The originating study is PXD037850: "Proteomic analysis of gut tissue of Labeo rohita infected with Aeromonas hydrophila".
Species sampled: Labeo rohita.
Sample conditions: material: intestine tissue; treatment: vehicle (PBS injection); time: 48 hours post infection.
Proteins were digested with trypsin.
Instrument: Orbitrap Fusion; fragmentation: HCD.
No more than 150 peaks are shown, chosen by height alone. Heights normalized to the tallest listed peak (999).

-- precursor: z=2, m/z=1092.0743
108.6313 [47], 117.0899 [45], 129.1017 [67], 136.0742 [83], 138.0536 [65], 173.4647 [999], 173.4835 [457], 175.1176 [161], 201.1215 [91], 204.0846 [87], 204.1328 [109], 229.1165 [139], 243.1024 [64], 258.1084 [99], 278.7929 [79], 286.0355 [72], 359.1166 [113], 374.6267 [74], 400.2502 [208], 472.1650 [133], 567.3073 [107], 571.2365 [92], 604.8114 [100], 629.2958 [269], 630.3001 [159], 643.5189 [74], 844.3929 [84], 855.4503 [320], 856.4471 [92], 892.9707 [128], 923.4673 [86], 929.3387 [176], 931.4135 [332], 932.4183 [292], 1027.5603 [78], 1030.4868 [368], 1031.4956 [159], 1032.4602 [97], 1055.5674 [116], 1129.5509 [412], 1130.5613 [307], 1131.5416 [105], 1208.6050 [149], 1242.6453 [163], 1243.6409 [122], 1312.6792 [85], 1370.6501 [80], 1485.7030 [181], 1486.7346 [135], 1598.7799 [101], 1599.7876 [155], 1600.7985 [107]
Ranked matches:
1. EVLGSVLDQIVVSSQPNGADR [0.99]
Modifications: none; Elemental formula: C92H155N27O34; Monoisotopic mass: 2182.1230 Da; Mass error: +5.1 ppm; Explained intensity: 47%; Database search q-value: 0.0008; Organism: Labeo rohita; Observed mass: 2182.134 Da
Fragment assignments:
1129.5509: y_11+
1030.4868: y_10+
931.4135: y_9+
1130.5613: y_11+ M+1
932.4183: y_9+ M+1
629.2958: y_6+
1485.7030: y_14+
1242.6453: y_12+
175.1176: y_1+
630.3001: y_6+ M+1
1031.4956: y_10+ M+1
1599.7876: y_15+ M+1
229.1165: b_2+
892.9707: y_17++
1243.6409: y_12+ M+1
1600.7985: y_15+ M+2
567.3073: b_6-H2O+
1598.7799: y_15+
201.1215: a_2+
923.4673: b_9-H2O+
844.3929: y_8+
1027.5603: y_20++